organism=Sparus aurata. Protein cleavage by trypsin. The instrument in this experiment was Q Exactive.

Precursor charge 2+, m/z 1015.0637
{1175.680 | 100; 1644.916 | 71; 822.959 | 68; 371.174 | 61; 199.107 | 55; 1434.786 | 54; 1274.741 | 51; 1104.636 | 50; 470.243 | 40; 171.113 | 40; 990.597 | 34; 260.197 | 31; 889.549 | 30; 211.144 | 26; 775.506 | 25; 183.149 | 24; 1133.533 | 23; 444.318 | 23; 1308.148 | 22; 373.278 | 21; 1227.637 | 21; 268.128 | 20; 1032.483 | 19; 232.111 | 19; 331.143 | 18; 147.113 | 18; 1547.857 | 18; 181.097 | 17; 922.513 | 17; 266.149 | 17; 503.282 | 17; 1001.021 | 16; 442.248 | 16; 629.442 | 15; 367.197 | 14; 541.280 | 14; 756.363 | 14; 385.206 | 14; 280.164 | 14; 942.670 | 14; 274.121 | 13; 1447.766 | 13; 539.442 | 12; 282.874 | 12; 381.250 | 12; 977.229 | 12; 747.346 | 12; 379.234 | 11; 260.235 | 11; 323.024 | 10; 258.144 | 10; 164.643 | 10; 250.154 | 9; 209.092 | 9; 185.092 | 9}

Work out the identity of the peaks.
y11 at 1175.680; y15 at 1644.916; y15 2+ at 822.959; PLC[Carbamidomethyl] internal at 371.174; PT internal at 199.107; y13 at 1434.786; y12 at 1274.741; y10 at 1104.636; PLC[Carbamidomethyl]V internal at 470.243; VA internal at 171.113; y9 at 990.597; y2 at 260.197; y8 at 889.549; PL internal at 211.144; y7 at 775.506; PL-CO internal at 183.149; y4 at 444.318; y3 at 373.278; C[Carbamidomethyl]VA internal at 331.143; y1 at 147.113; y14 at 1547.857; PT-H2O internal at 181.097; b3-H2O at 266.149; b4-H2O at 367.197; PLC[Carbamidomethyl]VA internal at 541.280; b4 at 385.206; LC[Carbamidomethyl] internal at 274.121; SP internal at 185.092

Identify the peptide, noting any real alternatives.
VSPTPLC[Carbamidomethyl]VANTNFALALLK
Confidence: firm, 99%
Likely interfering peptide: ILNSLELLTGLDEDAVDAK [z=2] - y5 at 503.282; y7 at 747.346; y10 at 1032.483; y11 at 1133.533